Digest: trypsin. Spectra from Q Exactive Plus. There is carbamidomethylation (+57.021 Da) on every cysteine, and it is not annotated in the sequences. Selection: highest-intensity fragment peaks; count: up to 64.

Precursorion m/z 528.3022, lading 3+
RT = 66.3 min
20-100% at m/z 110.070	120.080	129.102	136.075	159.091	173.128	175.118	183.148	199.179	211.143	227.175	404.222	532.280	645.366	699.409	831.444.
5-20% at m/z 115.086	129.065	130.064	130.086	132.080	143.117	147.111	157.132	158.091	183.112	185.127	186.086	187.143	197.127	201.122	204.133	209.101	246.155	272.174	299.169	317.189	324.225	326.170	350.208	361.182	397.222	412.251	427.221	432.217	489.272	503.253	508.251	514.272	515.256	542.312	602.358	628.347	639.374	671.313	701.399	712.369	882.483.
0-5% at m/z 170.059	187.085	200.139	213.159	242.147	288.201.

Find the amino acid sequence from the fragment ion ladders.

For the precursor at m/z 528.3022 in charge state 3+, the neutral mass is 1581.885 Da.

y series, C-terminal end first, starting from the mass of water plus a proton (19.018):
y1 175.118: +156.100 = R
y2 246.155: +71.037 = A
y3 317.189: +71.034 = A
y4 404.222: +87.033 = S
y5 532.280: +128.058 = Q
y6 645.366: +113.086 = L/I
y7 831.444: +186.078 = W
Spacing between the final y ion and MH+: 751.45 = a stretch of undetermined residues

b series | from N-terminus | start H+ (1.007):
b2 227.175: +226.168 = perhaps L/I + L/I
b 542.312: +315.137 = a gap that could be E + W
b 639.374: +97.062 = P

Given the precursor mass, the b ion at 639.374 and the y ion at 831.444 break bonds that are 113.08 apart: L/I

From these steps alone: <gap 226.168><gap 315.137>PLWLQSAAR. L stands for leucine or isoleucine, which have the same mass.

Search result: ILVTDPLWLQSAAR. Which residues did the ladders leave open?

IL accounts for the 226.168 gap (calc. 226.168).
VTD accounts for the 315.137 gap (calc. 315.143).
Calculated mass 1581.888 Da; observed 1581.885 Da.

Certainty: 99%
Assignments: y(1) +R (175.118), y(2) +A (246.155), y(3) +A (317.189), y(4) +S (404.222), y(5) +Q (532.280), y(6) +L (645.366), y(7) +W (831.444), b(2) +IL (227.175), b(5) +VTD (542.312), b(6) +P (639.374), y(1)-NH3 (158.091), y(5)-H2O (514.272), y(5)-NH3 (515.256), y(6)-NH3 (628.347), a(2) (199.179), VT-CO internal (173.128), VT-H2O internal (183.112), PL-CO internal (183.148), VT internal (201.122), PL internal (211.143), LV internal (213.159), LQ internal (242.147), DPL internal (326.170), PLW internal (397.222), immonium W (159.091)